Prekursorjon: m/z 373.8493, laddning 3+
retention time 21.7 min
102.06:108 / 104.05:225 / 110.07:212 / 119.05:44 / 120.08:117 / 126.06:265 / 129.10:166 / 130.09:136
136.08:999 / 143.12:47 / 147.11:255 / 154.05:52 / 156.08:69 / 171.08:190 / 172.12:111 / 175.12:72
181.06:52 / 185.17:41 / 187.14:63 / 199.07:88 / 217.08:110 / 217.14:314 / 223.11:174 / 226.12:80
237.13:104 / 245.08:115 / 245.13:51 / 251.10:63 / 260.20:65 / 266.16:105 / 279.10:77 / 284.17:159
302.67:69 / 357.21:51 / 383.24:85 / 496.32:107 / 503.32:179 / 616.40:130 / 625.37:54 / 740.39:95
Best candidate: ESYDELVHK
ID confidence: 99%
Modified residues: none
Elemental formula: C49H74N12O18
Theoretical neutral mass: 1118.5244 Da
Mass error: +1.5 ppm
Intensity explained: 58%
Backbone bonds with an ion: 7 of 8
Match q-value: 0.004
Annotated peaks: Imm-Y 136.08; y1 147.11; Imm-H 110.07; internal SY-CO 223.11; y1-H2O 129.10; y2 284.17; y1-NH3 130.09; internal DE 245.08; b2 217.08; a1 102.06; y4 496.32; y2-H2O 266.16; internal VH 237.13; y6 740.39; b2-H2O 199.07; y3 383.24; internal YD 279.10; internal SY 251.10; y5 625.37

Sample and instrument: Methodological study of metaproteomics on mouse faeces, assessing sample preparation (with or without low speed centrifugation to remove debris) and data analysis strategies such as metagenome-derived versus single-organism databases and one- versus two-step searches. Metaproteome results are compared with metagenome taxonomy and function. Experimental condition: organism: mouse gut metagenome; material: faeces. Digestion of the proteins employed trypsin. Fragment spectra were generated by HCD and measured on Q Exactive HF.